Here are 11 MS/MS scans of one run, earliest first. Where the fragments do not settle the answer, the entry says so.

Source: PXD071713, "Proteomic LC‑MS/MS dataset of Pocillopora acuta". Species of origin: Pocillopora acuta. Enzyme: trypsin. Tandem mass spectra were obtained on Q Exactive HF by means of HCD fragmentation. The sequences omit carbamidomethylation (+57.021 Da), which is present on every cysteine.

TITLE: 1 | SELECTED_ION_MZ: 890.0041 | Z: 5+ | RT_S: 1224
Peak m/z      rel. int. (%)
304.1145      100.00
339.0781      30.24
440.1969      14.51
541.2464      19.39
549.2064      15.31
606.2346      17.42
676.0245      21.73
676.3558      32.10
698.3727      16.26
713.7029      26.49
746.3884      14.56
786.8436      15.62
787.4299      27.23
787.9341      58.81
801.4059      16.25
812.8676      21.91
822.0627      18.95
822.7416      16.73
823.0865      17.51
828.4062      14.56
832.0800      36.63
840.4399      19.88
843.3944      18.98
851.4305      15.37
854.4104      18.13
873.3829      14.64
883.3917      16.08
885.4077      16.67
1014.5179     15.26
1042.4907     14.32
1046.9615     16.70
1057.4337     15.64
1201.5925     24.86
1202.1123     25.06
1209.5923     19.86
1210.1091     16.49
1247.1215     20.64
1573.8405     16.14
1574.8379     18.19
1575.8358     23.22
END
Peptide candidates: no reliable match

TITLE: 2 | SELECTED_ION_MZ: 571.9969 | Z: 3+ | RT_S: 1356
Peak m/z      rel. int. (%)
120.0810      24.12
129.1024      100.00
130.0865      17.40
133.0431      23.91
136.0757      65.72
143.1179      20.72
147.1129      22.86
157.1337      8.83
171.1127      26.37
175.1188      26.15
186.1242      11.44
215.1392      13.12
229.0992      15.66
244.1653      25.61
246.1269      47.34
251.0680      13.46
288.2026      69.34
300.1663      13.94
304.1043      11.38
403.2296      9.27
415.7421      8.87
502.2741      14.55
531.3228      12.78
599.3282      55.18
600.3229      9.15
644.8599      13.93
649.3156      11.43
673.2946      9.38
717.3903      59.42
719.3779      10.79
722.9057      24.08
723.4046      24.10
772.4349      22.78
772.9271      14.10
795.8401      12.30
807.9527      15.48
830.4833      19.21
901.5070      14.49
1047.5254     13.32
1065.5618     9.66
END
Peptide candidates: none found

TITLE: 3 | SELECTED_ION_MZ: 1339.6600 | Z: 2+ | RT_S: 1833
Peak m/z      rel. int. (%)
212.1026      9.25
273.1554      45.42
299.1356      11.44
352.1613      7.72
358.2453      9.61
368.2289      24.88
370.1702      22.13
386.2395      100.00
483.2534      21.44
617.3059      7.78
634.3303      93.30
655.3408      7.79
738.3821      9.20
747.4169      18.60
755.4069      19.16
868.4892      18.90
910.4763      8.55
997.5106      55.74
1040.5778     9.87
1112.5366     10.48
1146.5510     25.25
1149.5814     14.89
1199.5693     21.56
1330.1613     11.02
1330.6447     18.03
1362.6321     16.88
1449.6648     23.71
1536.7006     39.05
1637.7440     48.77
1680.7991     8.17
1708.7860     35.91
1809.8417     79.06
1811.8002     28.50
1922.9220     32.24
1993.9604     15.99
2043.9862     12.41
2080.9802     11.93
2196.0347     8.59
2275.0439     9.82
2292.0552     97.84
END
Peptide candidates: not identified
Seems to contain ions of: SGKIPNSAITATSSYSDSYLPQYAR (2+, m/z 1339.16): b_3 273.1554, b_4 386.2395, y_5 634.3303, y_6 747.4169, b_8 755.4069, b_9 868.4892, y_7 910.4763, y_8 997.5106, b_11 1040.5778, y_9 1112.5366, y_10 1199.5693, y_11 1362.6321, y_12 1449.6648, y_13 1536.7006, y_14 1637.7440, b_17 1680.7991, y_15 1708.7860, y_17 1922.9220, y_18 1993.9604, b_20 2043.9862, y_19 2080.9802

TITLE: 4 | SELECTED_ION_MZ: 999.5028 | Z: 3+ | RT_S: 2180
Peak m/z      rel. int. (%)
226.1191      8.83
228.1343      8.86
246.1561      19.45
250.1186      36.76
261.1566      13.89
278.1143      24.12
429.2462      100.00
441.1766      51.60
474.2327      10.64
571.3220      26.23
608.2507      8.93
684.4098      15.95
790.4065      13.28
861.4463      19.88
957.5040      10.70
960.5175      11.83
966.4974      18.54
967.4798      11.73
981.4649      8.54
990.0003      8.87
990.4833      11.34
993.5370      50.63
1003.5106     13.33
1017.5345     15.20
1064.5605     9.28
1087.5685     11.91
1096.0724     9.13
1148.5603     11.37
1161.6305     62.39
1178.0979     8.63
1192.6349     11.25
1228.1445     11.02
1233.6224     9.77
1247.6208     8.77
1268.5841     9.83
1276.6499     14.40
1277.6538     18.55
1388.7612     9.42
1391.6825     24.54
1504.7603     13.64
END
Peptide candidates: not identified

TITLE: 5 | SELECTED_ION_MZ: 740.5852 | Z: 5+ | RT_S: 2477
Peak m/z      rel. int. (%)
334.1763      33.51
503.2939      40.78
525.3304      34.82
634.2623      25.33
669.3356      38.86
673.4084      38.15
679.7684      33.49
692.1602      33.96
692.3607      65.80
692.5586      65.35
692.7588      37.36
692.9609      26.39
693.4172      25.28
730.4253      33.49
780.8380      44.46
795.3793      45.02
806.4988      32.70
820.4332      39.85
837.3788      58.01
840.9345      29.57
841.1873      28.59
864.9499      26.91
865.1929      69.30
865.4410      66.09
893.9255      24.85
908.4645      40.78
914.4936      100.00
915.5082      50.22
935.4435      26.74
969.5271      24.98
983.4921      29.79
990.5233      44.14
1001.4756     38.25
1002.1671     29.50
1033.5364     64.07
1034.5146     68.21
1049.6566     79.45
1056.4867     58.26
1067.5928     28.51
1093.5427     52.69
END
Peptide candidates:
1) EIPSEFLHEDDQCVAIKDINPQAPVHFLVIPK (uncertain, 60%)
Fragment assignments:
1049.6566 → y_9
525.3304 → y_9^2+
673.4084 → y_12^2+
730.4253 → y_13^2+
692.1602 → y_30^5+
935.4435 → b_8-H2O
692.3607 → y_30^5+ 13C
692.5586 → y_30^5+ 13C2
692.7588 → y_30^5+ 13C3

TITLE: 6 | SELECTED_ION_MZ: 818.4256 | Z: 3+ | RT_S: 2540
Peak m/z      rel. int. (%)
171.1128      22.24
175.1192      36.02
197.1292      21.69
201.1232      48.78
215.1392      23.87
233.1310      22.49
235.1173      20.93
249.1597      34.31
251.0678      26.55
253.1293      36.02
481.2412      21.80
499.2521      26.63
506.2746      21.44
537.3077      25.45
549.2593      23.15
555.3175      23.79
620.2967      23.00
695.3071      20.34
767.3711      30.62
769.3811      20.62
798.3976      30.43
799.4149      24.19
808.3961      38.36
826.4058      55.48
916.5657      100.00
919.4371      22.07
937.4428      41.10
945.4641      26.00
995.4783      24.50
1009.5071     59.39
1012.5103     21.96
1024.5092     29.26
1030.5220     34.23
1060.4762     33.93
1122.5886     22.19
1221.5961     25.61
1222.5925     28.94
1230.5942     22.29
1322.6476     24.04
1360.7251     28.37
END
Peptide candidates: unassigned

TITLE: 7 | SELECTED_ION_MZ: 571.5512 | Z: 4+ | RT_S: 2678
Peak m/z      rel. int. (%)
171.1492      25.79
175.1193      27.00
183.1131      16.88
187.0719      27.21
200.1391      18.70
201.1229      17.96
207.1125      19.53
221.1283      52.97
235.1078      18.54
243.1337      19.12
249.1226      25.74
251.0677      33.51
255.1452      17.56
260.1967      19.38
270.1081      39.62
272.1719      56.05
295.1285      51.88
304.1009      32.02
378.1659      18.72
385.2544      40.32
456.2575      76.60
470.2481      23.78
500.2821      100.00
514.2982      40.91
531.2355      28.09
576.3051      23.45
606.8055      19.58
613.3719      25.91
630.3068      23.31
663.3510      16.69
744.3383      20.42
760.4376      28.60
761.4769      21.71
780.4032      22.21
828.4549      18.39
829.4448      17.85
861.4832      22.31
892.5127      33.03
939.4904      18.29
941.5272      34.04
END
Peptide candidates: unidentified

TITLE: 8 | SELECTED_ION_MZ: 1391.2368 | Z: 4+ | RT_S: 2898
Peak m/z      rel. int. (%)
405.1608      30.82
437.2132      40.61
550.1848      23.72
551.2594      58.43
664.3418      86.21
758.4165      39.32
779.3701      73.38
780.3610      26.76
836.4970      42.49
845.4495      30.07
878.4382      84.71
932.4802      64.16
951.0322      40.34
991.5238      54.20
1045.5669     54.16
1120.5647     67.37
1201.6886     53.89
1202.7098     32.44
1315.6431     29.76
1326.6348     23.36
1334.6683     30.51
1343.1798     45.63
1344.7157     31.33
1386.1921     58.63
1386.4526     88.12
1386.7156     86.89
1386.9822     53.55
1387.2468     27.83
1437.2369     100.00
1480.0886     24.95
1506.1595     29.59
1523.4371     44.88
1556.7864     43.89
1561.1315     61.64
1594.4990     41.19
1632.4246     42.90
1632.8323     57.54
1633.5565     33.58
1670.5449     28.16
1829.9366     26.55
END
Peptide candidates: unknown

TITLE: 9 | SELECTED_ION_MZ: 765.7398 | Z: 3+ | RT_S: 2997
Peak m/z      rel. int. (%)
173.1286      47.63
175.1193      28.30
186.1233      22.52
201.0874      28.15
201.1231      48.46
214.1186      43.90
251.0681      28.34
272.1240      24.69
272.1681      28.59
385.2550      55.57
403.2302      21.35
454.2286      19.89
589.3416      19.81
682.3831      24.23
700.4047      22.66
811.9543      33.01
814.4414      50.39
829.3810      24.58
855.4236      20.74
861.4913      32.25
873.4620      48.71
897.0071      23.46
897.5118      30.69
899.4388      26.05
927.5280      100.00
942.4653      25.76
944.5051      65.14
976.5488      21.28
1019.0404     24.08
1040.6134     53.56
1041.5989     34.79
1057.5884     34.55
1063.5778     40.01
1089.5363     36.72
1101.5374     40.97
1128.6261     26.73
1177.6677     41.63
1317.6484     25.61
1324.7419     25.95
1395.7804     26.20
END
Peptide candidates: no reliable match

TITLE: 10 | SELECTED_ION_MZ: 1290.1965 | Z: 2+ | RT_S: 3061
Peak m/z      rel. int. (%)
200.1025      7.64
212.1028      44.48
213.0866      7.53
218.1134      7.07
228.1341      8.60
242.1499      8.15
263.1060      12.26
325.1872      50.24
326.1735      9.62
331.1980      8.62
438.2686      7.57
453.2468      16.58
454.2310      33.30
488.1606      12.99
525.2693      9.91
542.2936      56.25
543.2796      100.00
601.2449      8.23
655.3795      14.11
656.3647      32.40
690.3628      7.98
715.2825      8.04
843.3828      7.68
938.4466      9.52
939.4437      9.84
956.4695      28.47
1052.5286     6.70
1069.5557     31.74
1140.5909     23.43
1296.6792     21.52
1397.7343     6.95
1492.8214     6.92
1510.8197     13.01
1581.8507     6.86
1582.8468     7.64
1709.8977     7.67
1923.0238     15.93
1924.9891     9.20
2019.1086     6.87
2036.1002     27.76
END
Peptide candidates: no reliable match
Seems to contain ions of: NDEELNKLLAGVTIAQGGVLPNIQA (2+, m/z 1289.20): y_2 218.1134, y_3 331.1980, b_4 488.1606, y_5 542.2936, b_5 601.2449, y_6 655.3795, b_7 843.3828, b_8 956.4695, b_9 1069.5557, b_10 1140.5909, b_12 1296.6792, b_13 1397.7343, b_14 1510.8197, b_15 1581.8507, b_16 1709.8977, b_19 1923.0238, b_20 2036.1002

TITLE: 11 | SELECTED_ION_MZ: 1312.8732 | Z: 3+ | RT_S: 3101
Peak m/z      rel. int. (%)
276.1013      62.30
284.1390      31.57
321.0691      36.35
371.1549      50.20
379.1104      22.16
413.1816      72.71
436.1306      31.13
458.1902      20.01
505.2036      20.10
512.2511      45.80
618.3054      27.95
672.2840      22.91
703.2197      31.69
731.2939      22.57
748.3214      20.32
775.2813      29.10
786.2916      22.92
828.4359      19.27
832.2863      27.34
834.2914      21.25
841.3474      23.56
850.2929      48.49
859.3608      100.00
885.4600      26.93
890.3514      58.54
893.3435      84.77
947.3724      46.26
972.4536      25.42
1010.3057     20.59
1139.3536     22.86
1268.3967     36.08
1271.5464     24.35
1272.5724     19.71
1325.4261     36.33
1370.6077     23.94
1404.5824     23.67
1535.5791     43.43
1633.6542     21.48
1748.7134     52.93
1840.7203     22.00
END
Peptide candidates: unknown